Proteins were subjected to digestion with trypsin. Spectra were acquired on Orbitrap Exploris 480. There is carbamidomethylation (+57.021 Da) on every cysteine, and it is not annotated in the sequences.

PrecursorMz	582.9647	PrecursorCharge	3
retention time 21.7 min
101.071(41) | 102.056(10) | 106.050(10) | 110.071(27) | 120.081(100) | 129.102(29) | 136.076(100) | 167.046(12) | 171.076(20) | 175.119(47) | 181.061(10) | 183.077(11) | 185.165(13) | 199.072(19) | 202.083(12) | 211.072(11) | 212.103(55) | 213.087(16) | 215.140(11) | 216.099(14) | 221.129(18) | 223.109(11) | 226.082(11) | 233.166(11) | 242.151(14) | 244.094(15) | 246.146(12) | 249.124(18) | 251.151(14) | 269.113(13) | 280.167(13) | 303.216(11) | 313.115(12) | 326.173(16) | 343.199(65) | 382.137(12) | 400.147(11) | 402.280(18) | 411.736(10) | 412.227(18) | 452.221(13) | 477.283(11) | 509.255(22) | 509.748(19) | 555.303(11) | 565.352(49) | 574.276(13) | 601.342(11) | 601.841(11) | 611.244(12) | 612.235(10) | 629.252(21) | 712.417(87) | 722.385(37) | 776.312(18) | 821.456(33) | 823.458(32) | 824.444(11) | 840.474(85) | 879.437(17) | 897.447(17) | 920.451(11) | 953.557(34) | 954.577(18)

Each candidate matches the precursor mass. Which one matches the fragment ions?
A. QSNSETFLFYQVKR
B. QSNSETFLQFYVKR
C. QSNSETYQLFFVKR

Candidate B: QSNSETFLQFYVKR. b and y ions with a match: 8 for A, 10 for B and 5 for C.

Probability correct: 99%
What each peak is: y1 at 175.12, y2 at 303.22, y3 at 402.28, y4 at 565.35, y5 at 712.42, y6 at 840.47, y7 at 953.56, y7^2 at 477.28, y9^2 at 601.34, b2 at 216.10, y6-NH3 at 823.46, y6-NH3^2 at 412.23, b2-NH3 at 199.07, b3-NH3 at 313.12, b4-NH3 at 400.15, b6-H2O at 629.25, b7-H2O at 776.31, a1 at 101.07, internal SN at 202.08, internal TF-CO at 221.13, internal LQ at 242.15, internal TF at 249.12, immonium E at 102.06, immonium F at 120.08, immonium Y at 136.08, y9^2 isotope at 601.84